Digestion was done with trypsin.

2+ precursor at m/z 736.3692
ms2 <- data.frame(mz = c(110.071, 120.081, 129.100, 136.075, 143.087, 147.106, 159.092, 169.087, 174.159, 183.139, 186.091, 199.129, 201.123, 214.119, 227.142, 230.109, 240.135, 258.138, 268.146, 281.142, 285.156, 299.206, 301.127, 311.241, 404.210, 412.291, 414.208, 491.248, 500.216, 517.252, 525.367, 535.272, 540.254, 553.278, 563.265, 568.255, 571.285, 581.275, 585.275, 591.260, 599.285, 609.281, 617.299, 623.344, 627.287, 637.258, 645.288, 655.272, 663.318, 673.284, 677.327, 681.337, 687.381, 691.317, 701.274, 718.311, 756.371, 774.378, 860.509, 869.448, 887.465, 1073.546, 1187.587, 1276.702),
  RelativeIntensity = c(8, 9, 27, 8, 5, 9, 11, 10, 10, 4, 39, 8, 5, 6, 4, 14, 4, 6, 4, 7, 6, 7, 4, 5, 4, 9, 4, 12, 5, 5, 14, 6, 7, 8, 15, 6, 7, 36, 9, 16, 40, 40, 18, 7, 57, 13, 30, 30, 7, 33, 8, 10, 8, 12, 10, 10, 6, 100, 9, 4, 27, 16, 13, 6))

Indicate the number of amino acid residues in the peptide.
12 residues.

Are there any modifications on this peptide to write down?
No, there is none to report.

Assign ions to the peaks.
y3 +EQK 404.210
y4 +S 491.248
y5 +W 677.327
y6 +P 774.378
y7 +L 887.465
y8 +W 1073.546
y9 +N 1187.587
b3 +ANV 285.156
b5 +NW 585.275
y6-H2O 756.371
y7-H2O 869.448
b5-NH3 568.255
b6-NH3 681.337
internal PWSE 500.216
W immonium 159.092

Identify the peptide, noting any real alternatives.
#1 ANVNWLPWSEQK (0.99)

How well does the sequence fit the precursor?
We calculate m/z 736.3701, so the error is -1.2 ppm.